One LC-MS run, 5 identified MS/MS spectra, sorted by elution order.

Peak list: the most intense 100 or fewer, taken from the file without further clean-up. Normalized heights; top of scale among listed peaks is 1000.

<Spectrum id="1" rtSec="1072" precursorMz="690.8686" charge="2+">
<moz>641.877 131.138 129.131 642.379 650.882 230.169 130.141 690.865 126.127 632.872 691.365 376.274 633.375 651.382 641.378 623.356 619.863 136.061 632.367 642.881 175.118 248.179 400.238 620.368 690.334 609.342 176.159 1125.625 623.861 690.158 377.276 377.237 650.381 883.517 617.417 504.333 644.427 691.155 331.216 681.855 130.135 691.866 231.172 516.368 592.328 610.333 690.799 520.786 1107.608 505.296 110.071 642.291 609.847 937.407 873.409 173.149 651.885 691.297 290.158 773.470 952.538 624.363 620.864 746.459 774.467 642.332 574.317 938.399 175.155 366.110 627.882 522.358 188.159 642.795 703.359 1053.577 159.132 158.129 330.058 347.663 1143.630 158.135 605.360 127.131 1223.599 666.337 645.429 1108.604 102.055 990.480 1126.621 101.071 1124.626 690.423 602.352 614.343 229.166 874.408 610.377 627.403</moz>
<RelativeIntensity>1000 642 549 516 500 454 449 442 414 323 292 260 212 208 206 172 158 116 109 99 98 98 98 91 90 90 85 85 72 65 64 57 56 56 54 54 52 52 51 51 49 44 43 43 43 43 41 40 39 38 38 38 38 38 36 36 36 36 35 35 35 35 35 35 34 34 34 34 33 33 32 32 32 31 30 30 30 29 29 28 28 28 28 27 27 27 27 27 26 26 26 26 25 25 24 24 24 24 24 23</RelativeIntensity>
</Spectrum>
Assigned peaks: 376.274 (y1); 504.333 (y2); 617.417 (y3); 746.459 (y4); 883.517 (y5); 331.216 (b1); 952.538 (y6-H3PO4); 400.238 (b2-H3PO4); 666.337 (b4-H3PO4); 641.877 (precursor-H3PO4^2); 681.855 (precursor-H2O^2); 690.865 (precursor^2); 101.071 (imm Q); 102.055 (imm E); 110.071 (imm H); 230.169 (intact tag); 126.127 (tag reporter); 127.131 (tag reporter); 129.131 (tag reporter); 130.135 (tag reporter); 130.141 (tag reporter); 131.138 (tag reporter); 231.172 (intact tag 13C); 377.276 (y1 13C); 642.379 (precursor-H3PO4^2 13C); 642.881 (precursor-H3PO4^2 13C2); 691.365 (precursor^2 13C); 691.866 (precursor^2 13C2)
Proposed peptides:
#1 [+229.1629]-TS[+79.9663]HEIQK[+229.1629] 0.98
Formula: C51[13C]8H100N13[15N]2O20P
Share of listed intensity explained: 56%
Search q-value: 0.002
Residues whose order the peaks leave open: none

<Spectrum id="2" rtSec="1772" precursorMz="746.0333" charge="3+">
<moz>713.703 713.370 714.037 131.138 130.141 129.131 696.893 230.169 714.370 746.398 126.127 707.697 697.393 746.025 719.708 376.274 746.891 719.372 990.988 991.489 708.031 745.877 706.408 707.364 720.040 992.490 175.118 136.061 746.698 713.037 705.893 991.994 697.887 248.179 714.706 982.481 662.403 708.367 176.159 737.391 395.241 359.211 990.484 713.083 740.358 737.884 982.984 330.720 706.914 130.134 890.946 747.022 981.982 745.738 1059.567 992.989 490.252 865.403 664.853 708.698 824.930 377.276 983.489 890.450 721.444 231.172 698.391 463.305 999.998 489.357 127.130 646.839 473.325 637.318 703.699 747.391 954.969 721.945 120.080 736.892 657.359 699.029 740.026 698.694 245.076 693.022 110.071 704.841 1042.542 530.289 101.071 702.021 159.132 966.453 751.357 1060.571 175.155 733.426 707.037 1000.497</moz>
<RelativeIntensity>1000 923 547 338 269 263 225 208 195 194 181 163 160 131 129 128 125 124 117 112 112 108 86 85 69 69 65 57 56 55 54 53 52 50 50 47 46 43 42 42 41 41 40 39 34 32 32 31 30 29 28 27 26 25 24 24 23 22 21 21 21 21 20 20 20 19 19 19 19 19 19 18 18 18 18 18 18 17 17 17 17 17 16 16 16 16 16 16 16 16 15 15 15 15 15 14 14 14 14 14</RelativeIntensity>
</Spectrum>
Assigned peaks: 175.118 (y1); 330.720 (y3^2); 395.241 (y4^2); 359.211 (b1); 490.252 (b2); 637.318 (b3); 751.357 (b4); 865.403 (b5); 966.453 (b6); 1059.567 (y7-H3PO4); 530.289 (y7-H3PO4^2); 824.930 (y12-H3PO4^2); 890.450 (y13-H3PO4^2); 713.370 (precursor-H3PO4^3); 740.026 (precursor-H2O^3); 740.358 (precursor-NH3^3); 746.025 (precursor^3); 101.071 (imm Q); 120.080 (imm F); 230.169 (intact tag); 126.127 (tag reporter); 127.130 (tag reporter); 129.131 (tag reporter); 130.134 (tag reporter); 130.141 (tag reporter); 131.138 (tag reporter); 231.172 (intact tag 13C); 713.703 (precursor-H3PO4^3 13C); 714.037 (precursor-H3PO4^3 13C2); 714.370 (precursor-H3PO4^3 13C3); 890.946 (y13-H3PO4^2 13C); 1060.571 (y7-H3PO4 13C)
Proposed peptides:
#1 [+229.1629]-EMFNNTISNS[+79.9663]EQK[+229.1629]R 0.90
#2 [+229.1629]-EMFNNTIS[+79.9663]NSEQK[+229.1629]R 0.10
Same sequence; the site is what is uncertain.
Formula: C85[13C]8H153N24[15N]2O33PS
Share of listed intensity explained: 57%
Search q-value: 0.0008
Residues whose order the peaks leave open: I7-S10, Q12-K13

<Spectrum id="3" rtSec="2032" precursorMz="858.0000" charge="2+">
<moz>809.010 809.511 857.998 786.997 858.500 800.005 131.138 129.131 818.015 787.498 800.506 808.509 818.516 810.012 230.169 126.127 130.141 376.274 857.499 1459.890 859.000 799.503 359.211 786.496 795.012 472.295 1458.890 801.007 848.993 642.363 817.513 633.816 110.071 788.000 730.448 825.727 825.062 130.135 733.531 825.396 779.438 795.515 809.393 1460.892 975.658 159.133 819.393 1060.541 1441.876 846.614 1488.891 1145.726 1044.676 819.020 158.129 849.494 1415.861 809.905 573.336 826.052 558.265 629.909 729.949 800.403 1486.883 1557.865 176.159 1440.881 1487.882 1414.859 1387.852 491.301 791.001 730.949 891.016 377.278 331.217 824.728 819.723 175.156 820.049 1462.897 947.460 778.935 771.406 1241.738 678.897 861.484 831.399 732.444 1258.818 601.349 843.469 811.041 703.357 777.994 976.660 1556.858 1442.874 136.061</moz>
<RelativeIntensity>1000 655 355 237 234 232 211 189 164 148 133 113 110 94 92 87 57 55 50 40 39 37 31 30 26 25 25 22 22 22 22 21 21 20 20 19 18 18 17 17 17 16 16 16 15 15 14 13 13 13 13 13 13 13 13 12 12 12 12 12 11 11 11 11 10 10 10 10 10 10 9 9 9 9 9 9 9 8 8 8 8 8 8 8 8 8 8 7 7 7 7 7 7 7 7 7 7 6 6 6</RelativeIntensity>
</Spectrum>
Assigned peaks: 376.274 (y1); 733.531 (y2); 846.614 (y3); 975.658 (y4); 678.897 (y7^2); 359.211 (b1); 472.295 (b2); 1044.676 (y5-H3PO4); 1145.726 (y6-H3PO4); 1258.818 (y7-H3PO4); 629.909 (y7-H3PO4^2); 642.363 (b4-H3PO4); 771.406 (b5-H3PO4); 1241.738 (b7-H3PO4); 331.217 (a1); 809.010 (precursor-H3PO4^2); 848.993 (precursor-H2O^2); 857.998 (precursor^2); 230.169 (intact tag); 126.127 (tag reporter); 129.131 (tag reporter); 130.135 (tag reporter); 130.141 (tag reporter); 131.138 (tag reporter); 377.278 (y1 13C); 809.511 (precursor-H3PO4^2 13C); 810.012 (precursor-H3PO4^2 13C2); 849.494 (precursor-H2O^2 13C); 858.500 (precursor^2 13C); 859.000 (precursor^2 13C2); 976.660 (y4 13C)
Proposed peptides:
#1 [+229.1629]-ELTS[+79.9663]EIK[+229.1629]K[+229.1629] 0.95
Formula: C65[13C]12H135N13[15N]3O24P
Share of listed intensity explained: 62%
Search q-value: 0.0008
Residues whose order the peaks leave open: T3-S4

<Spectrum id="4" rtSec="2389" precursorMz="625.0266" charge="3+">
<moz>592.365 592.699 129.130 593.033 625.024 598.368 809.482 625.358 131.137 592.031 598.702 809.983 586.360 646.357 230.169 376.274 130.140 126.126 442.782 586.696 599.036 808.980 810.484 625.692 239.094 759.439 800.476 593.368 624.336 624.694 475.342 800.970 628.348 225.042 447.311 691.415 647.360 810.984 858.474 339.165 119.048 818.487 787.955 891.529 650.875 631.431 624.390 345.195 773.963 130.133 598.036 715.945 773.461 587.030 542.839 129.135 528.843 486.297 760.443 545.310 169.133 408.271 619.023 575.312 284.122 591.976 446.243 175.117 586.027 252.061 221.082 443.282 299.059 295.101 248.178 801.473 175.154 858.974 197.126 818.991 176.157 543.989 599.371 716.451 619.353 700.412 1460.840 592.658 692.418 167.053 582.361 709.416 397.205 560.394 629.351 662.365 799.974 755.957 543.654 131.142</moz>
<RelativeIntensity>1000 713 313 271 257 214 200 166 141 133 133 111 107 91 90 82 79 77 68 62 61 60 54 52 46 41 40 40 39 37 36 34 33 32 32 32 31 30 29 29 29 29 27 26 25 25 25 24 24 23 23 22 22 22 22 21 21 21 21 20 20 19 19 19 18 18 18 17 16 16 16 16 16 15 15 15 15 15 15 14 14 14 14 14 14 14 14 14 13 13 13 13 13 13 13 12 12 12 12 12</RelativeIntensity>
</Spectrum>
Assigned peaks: 376.274 (y1); 475.342 (y2); 691.415 (y4); 891.529 (y6); 345.195 (b1); 408.271 (b3^2); 715.945 (y9-H3PO4^2); 442.782 (b4-H3PO4^2); 486.297 (b5-H3PO4^2); 542.839 (b6-H3PO4^2); 586.360 (b7-H3PO4^2); 650.875 (b8-H3PO4^2); 700.412 (b9-H3PO4^2); 592.365 (precursor-H3PO4^3); 619.023 (precursor-H2O^3); 625.024 (precursor^3); 230.169 (intact tag); 126.126 (tag reporter); 129.130 (tag reporter); 129.135 (tag reporter); 130.133 (tag reporter); 130.140 (tag reporter); 131.137 (tag reporter); 131.142 (tag reporter); 443.282 (b4-H3PO4^2 13C); 592.699 (precursor-H3PO4^3 13C); 593.033 (precursor-H3PO4^3 13C2); 593.368 (precursor-H3PO4^3 13C3); 619.353 (precursor-H2O^3 13C); 625.358 (precursor^3 13C); 625.692 (precursor^3 13C2); 692.418 (y4 13C); 716.451 (y9-H3PO4^2 13C)
Proposed peptides:
#1 [+229.1629]-DLK[+229.1629]S[+79.9663]SLSEVK[+229.1629] 0.98
Formula: C71[13C]12H145N15[15N]3O27P
Share of listed intensity explained: 62%
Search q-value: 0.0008
Residues whose order the peaks leave open: L2-K3, S5-L6, S7-E8

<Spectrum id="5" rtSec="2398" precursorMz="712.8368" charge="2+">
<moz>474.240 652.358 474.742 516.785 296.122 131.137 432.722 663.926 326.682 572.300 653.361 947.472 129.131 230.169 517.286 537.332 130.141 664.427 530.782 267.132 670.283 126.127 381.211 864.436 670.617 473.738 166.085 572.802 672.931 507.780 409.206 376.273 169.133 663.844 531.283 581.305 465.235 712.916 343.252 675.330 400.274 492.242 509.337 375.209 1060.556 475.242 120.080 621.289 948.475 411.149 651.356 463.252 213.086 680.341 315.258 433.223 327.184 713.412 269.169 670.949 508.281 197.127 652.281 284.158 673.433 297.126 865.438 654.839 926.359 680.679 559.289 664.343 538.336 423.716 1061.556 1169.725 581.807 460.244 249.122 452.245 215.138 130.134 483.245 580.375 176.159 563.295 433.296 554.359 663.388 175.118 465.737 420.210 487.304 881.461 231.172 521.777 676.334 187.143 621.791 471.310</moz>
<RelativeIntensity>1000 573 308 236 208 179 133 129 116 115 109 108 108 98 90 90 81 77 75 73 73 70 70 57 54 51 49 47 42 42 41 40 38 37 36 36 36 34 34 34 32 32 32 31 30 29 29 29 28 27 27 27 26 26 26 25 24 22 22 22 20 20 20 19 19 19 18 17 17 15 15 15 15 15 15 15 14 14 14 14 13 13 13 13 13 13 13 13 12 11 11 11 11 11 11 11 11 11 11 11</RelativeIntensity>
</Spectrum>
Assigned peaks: 166.085 (y1); 267.132 (y2); 343.252 (b1); 400.274 (b2); 537.332 (b3); 652.358 (b4); 375.209 (b5^2); 864.436 (b6); 432.722 (b6^2); 249.122 (y2-H2O); 463.252 (y4-H3PO4); 675.330 (y6-H3PO4); 423.716 (b6-H2O^2); 947.472 (b7-H3PO4); 474.240 (b7-H3PO4^2); 1060.556 (b8-H3PO4); 530.782 (b8-H3PO4^2); 581.305 (b9-H3PO4^2); 621.289 (b9-H2O^2); 315.258 (a1); 509.337 (a3); 663.844 (precursor-H3PO4^2); 187.143 (internal-IT-CO); 197.127 (internal-IT-H2O); 213.086 (internal-DP); 215.138 (internal-IT); 120.080 (imm F); 230.169 (intact tag); 126.127 (tag reporter); 129.131 (tag reporter); 130.134 (tag reporter); 130.141 (tag reporter); 131.137 (tag reporter); 231.172 (intact tag 13C); 433.223 (b6^2 13C); 474.742 (b7-H3PO4^2 13C); 475.242 (b7-H3PO4^2 13C2); 531.283 (b8-H3PO4^2 13C); 538.336 (b3 13C); 581.807 (b9-H3PO4^2 13C); 621.791 (b9-H2O^2 13C); 653.361 (b4 13C); 664.343 (precursor-H3PO4^2 13C); 676.334 (y6-H3PO4 13C); 865.438 (b6 13C); 948.475 (b7-H3PO4 13C); 1061.556 (b8-H3PO4 13C)
Proposed peptides:
#1 [+229.1629]-IGHDPDT[+79.9663]ITF 0.99
Formula: C58[13C]4H95N13[15N]O22P
Share of listed intensity explained: 64%
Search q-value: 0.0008
Residues whose order the peaks leave open: T7-I8

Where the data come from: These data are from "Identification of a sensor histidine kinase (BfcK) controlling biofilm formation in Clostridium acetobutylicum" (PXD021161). The sample comes from Clostridium acetobutylicum. Recorded for this sample: medium: P2 fermentation medium. Digestion of the proteins employed trypsin. The mass spectrometer used was Q Exactive, with HCD as the fragmentation method.